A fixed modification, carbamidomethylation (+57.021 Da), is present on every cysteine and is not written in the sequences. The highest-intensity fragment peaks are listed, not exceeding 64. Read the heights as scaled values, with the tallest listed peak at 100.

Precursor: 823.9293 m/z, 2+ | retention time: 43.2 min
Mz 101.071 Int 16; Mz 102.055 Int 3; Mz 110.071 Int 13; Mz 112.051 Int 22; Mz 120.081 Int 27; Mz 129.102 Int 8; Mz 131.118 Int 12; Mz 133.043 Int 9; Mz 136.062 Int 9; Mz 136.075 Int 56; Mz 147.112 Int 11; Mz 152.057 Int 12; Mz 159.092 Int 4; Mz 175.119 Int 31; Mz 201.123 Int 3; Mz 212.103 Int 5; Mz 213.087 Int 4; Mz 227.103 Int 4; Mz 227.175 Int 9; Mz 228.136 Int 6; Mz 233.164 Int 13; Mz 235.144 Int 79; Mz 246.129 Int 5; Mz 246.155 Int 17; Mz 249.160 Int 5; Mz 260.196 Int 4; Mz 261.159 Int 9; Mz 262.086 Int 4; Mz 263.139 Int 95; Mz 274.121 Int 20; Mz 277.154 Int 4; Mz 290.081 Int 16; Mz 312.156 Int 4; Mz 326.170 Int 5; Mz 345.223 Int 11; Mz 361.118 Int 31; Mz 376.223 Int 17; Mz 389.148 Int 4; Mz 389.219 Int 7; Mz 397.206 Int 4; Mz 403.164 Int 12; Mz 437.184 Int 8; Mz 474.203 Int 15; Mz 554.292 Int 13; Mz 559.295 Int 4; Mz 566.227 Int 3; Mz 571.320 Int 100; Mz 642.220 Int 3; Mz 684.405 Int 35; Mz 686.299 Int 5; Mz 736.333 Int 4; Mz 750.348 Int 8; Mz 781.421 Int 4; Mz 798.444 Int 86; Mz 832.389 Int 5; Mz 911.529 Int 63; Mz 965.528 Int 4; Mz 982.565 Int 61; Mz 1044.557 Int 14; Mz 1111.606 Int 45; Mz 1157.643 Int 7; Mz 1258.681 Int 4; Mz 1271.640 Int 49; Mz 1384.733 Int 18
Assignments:
- y_1, 175.12
- y_2, 246.16
- y_3, 345.22
- y_5, 571.32
- y_6, 684.41
- y_7, 798.44
- y_8, 911.53
- y_9, 982.57
- y_10, 1111.61
- y_11, 1271.64
- y_12, 1384.73
- b_2, 263.14
- b_3, 376.22
- b_6, 736.33
- y_5-NH3, 554.29
- y_7-NH3, 781.42
- a_2, 235.14
- int(PE), 227.10
- int(LN), 228.14
- int(LC-CO), 246.13
- int(YL-CO), 249.16
- int(CE-CO), 262.09
- int(LC), 274.12
- int(YL), 277.15
- int(CE), 290.08
- int(PEV), 326.17
- int(CEA), 361.12
- int(PEVA), 397.21
- int(LCE), 403.16
- int(YLC), 437.18
- int(LCEA), 474.20
- int(YLCE), 566.23
- immonium E, 102.06
- immonium C(cam), 133.04
- immonium Y, 136.08
Proposed sequence: VYLCEALNLPEVAR
Est. probability: 99%
Mods: only the fixed ones
Theoretical neutral mass: 1645.8498 Da
Mass error: -3.5 ppm
Explained intensity: 79%
Bond coverage: 11 of 13
Protein match: UDP-glucose 6-dehydrogenase (UGDH, O60701)
Location: 285-298
Protein's organism: Homo sapiens
Residues the ladder does not order: V1-Y2, P10-E11

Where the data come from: Sample origin: Homo sapiens. Fragmentation = HCD.